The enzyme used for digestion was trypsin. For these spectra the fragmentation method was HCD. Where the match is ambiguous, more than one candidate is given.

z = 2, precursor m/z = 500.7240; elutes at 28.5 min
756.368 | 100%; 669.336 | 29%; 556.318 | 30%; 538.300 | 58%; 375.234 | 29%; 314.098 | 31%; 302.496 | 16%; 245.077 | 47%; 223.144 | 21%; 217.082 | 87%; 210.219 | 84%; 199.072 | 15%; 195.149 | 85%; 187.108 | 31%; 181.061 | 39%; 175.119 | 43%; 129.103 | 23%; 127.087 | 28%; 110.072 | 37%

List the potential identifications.
1. DESMYVTR (confident)

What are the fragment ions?
y(6) = 756.368, a(2) = 217.082, y(4) = 538.300, b(2) = 245.077, y(1) = 175.119, b(3)-H2O = 314.098, y(3) = 375.234, y(5) = 669.336

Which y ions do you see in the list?
y1, y3, y4, y5 and y6.

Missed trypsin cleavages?
No, none.